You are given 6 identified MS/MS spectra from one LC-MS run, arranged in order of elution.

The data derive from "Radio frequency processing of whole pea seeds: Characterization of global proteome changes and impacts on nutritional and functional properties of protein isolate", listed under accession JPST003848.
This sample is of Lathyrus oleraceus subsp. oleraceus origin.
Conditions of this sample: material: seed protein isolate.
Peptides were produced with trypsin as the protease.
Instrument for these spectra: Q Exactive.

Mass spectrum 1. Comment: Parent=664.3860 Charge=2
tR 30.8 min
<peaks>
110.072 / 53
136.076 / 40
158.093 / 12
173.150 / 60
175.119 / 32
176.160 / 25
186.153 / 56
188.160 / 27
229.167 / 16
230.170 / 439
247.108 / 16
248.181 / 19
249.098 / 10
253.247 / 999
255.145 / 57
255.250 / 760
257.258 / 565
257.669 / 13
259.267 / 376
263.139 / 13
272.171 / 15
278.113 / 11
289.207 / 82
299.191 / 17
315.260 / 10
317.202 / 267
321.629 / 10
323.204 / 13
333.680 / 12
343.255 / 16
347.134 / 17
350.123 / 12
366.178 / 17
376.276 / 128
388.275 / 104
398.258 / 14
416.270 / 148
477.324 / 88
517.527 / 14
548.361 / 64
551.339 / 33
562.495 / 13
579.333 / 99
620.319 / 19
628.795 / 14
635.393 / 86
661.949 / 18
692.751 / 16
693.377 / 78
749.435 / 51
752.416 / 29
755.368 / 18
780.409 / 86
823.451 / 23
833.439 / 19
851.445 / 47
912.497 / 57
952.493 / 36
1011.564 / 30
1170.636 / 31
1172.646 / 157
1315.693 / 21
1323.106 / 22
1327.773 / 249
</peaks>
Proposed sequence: [TMT6plex]-SVYNSATK[TMT6plex] - very high, 99%
Elemental formula: C53[13C]8H100N12[15N]2O18 | Cleavages seen: 7 of 7 | Residues the ladder does not order: none
Annotation: 230.17 -> intact tag, 317.20 -> b1+, 416.27 -> b2+, 376.28 -> y1+, 388.28 -> a2+, 579.33 -> b3+, 477.32 -> y2+, 635.39 -> y4+, 780.41 -> b5+, 289.21 -> a1+, 693.38 -> b4+, 548.36 -> y3+, 912.50 -> y6+, 749.44 -> y5+, 851.45 -> b6+, 136.08 -> immonium Y, 952.49 -> b7+, 551.34 -> a3+, 1011.56 -> y7+, 752.42 -> a5+, 823.45 -> a6+, 833.44 -> b6-H2O+, 398.26 -> b2-H2O+

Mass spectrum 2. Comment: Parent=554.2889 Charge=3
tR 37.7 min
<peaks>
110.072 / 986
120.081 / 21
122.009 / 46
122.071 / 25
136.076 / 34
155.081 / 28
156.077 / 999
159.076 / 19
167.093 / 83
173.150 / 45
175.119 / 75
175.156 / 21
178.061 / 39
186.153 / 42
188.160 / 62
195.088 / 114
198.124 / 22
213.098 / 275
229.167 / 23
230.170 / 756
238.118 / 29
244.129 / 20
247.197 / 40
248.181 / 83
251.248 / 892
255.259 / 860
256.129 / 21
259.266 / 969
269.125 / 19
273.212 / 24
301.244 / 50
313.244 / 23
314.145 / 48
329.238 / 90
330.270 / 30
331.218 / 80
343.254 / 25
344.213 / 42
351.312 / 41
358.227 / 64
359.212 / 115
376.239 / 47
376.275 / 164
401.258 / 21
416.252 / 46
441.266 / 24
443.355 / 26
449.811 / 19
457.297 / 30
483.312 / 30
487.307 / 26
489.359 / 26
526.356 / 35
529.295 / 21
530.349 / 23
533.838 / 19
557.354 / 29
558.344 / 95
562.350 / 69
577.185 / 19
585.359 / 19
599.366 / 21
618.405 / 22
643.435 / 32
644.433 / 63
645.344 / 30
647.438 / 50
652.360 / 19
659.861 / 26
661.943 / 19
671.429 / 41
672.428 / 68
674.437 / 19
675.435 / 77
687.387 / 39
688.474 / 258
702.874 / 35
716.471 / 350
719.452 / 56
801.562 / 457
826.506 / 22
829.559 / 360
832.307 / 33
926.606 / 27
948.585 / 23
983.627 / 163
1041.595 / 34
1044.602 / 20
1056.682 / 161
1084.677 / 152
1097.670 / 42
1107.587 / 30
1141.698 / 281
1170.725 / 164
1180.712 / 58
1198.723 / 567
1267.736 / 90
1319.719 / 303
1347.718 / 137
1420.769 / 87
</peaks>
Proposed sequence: [+229.1629]-EK[+229.1629]LPGTGGC[+45.9877]TGH - high, 90%
Annotation: 156.08 -> y1+, 110.07 -> immonium H, 230.17 -> intact tag, 1198.72 -> b8+, 801.56 -> a3+, 829.56 -> b3+, 716.47 -> b2+, 1319.72 -> a9+, 1141.70 -> b7+, 213.10 -> y2+, 688.47 -> a2+, 1170.73 -> a8+, 983.63 -> b5+, 1056.68 -> a6+, 1084.68 -> b6+, 1347.72 -> b9+, 359.21 -> b1+, 195.09 -> y2-H2O+, 331.22 -> a1+, 562.35 -> b7-H2O++, 1180.71 -> b8-H2O+, 314.15 -> y3+, 832.31 -> y9+, 483.31 -> b5-H2O++, 238.12 -> int(PGT-H2O), 155.08 -> int(PG), 926.61 -> b4+, 256.13 -> int(PGT), 159.08 -> int(GT), 577.19 -> y6+, 533.84 -> b6-H2O++

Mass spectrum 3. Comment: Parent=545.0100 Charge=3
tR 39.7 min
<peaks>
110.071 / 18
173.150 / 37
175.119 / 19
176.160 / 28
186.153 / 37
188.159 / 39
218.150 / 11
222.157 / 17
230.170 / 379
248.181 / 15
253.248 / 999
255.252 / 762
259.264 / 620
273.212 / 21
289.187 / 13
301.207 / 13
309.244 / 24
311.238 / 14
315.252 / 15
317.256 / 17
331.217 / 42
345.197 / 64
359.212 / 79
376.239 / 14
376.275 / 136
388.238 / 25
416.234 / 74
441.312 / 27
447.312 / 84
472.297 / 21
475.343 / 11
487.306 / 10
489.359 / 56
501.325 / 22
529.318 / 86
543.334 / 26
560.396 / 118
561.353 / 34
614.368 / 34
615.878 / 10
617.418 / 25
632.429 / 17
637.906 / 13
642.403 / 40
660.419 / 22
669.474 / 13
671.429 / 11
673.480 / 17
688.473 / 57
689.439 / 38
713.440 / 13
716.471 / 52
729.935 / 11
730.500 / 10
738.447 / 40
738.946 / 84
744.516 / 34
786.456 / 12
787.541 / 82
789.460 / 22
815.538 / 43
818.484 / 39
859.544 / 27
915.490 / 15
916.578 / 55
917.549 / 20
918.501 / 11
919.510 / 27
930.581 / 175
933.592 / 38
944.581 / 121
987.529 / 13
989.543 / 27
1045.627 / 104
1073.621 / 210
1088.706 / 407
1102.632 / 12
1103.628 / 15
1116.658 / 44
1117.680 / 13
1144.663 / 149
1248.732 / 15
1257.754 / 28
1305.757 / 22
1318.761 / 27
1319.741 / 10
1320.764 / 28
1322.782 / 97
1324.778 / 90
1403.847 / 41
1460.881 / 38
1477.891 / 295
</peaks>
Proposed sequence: [TMT6plex]-EK[TMT6plex]VEEALK[TMT6plex] - very high, 99%
Elemental formula: C65[13C]12H132N13[15N]3O21 | Cleavages seen: 7 of 7 | Residues the ladder does not order: none
Annotation: 230.17 -> intact tag, 1073.62 -> b5+, 1144.66 -> b6+, 376.28 -> y1+, 944.58 -> b4+, 560.40 -> y3+, 1045.63 -> a5+, 787.54 -> a3+, 359.21 -> b1+, 688.47 -> a2+, 489.36 -> y2+, 716.47 -> b2+, 1116.66 -> a6+, 815.54 -> b3+, 331.22 -> a1+, 818.48 -> y5+, 689.44 -> y4+, 1257.75 -> b7+, 917.55 -> y6+, 637.91 -> y7++, 671.43 -> y4-H2O+

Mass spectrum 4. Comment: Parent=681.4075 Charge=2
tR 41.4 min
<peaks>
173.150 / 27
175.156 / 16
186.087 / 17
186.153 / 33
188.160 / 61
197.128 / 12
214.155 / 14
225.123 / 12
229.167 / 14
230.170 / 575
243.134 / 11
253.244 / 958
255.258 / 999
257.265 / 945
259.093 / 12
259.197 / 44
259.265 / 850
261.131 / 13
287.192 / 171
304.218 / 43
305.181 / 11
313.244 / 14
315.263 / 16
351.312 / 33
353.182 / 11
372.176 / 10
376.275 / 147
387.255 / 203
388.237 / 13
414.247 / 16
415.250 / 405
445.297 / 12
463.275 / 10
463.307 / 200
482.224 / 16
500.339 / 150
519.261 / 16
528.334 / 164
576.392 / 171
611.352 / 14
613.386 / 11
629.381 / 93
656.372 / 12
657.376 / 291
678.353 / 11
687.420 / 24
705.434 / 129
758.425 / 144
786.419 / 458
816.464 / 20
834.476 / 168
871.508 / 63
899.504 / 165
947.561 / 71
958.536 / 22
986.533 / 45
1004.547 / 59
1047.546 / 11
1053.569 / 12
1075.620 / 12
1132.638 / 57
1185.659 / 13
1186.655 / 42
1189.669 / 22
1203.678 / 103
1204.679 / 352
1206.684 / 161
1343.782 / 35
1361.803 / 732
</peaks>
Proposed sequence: [TMT6plex]-GQIEELSK[TMT6plex] - very high, 99%
Elemental formula: C54[13C]8H106N12[15N]2O19 | Cleavages seen: 7 of 7 | Residues the ladder does not order: none
Annotation: 1361.80 -> p+, 230.17 -> intact tag, 786.42 -> b5+, 415.25 -> b2+, 657.38 -> b4+, 387.26 -> a2+, 463.31 -> y2+, 287.19 -> b1+, 576.39 -> y3+, 834.48 -> y5+, 899.50 -> b6+, 528.33 -> b3+, 500.34 -> a3+, 376.28 -> y1+, 758.43 -> a5+, 705.43 -> y4+, 629.38 -> a4+, 947.56 -> y6+, 871.51 -> a6+, 986.53 -> b7+, 259.20 -> a1+, 687.42 -> y4-H2O+, 958.54 -> a7+, 816.46 -> y5-H2O+, 445.30 -> y2-H2O+, 1075.62 -> y7+, 372.18 -> int(IEE)

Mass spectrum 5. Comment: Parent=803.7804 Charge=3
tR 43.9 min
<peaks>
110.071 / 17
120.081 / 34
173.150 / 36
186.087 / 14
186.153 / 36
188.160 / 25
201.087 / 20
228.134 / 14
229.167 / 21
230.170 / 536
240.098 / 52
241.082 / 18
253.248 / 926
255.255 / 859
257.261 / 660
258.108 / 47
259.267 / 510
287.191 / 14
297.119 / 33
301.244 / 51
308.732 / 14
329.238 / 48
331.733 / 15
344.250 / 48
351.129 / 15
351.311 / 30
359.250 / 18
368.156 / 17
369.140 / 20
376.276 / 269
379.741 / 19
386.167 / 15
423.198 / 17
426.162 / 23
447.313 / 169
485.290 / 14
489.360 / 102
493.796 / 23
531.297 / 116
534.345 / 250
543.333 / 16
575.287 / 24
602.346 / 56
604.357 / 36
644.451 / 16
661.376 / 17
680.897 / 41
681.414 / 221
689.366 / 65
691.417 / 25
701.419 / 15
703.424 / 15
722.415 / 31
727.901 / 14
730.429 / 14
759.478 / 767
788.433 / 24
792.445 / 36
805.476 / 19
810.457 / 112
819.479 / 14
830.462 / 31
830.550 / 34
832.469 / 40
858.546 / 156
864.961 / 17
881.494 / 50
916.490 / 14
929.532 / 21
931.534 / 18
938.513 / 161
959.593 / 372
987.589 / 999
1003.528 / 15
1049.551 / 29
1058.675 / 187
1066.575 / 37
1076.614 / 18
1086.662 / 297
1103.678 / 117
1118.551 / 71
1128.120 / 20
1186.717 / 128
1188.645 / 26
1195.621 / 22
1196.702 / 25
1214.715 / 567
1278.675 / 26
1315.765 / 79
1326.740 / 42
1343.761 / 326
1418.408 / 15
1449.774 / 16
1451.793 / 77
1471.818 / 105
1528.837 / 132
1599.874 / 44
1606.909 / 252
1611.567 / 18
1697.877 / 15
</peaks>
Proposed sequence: [TMT6plex]-GK[TMT6plex]DVEVQEQGAEFSAK[TMT6plex] - very high, 99%
Elemental formula: C97[13C]12H176N23[15N]3O34 | Cleavages seen: 15 of 15 | Residues the ladder does not order: none
Annotation: 987.59 -> b5+, 759.48 -> b3+, 1214.72 -> b7+, 230.17 -> intact tag, 959.59 -> a5+, 1343.76 -> b8+, 1086.66 -> b6+, 376.28 -> y1+, 534.35 -> y3+, 681.41 -> y4+, 447.31 -> y2+, 938.51 -> y7+, 858.55 -> b4+, 1528.84 -> b10+, 1186.72 -> a7+, 810.46 -> y5+, 1471.82 -> b9+, 1315.77 -> a8+, 240.10 -> int(QE-H2O), 881.49 -> y6+, 258.11 -> int(QE), 1599.87 -> b11+, 1326.74 -> b8-NH3+, 1066.58 -> y8+, 792.45 -> y5-H2O+, 830.55 -> a4+, 120.08 -> immonium F, 1049.55 -> y8-NH3+, 1196.70 -> b7-H2O+, 1195.62 -> y9+, 201.09 -> int(AE), 359.25 -> y1-NH3+, 864.96 -> b12++, 368.16 -> int(QEQ-H2O), 644.45 -> b2+, 386.17 -> int(QEQ), 228.13 -> int(VQ), 186.09 -> int(QG), 287.19 -> b1+, 727.90 -> b9-NH3++, 485.29 -> b5-H2O++

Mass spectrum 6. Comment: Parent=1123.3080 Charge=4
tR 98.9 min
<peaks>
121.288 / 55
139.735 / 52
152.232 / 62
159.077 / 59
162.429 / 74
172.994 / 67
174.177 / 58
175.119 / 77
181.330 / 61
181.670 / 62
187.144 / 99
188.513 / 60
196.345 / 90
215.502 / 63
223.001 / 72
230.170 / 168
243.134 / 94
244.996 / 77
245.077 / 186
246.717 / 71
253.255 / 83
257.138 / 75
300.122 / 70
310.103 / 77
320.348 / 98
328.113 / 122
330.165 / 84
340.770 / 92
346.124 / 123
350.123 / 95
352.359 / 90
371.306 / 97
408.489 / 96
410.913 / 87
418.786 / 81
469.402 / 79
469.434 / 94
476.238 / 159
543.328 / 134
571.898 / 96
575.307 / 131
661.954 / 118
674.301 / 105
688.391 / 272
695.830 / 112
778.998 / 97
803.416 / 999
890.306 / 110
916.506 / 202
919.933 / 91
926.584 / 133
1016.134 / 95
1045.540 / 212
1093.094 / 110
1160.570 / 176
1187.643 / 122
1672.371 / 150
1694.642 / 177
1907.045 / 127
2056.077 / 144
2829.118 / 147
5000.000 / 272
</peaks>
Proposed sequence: [TMT6plex]-MDVIDLEDETIDAEILNSMAVTNEHFQTALGTSNPSALR - high, 90%
Elemental formula: C188[13C]4H310N49[15N]O69S2 | Cleavages seen: 10 of 38 | Residues the ladder does not order: M1-D2, E9-Q27, T28-N34, P35-L38
Annotation: 803.42 -> b5+, 688.39 -> b4+, 1045.54 -> b7+, 916.51 -> b6+, 1160.57 -> b8+, 230.17 -> intact tag, 476.24 -> b2+, 543.33 -> y5+, 575.31 -> b3+, 346.12 -> int(DET), 1187.64 -> y12+, 328.11 -> int(DET-H2O), 330.17 -> int(TID), 175.12 -> y1+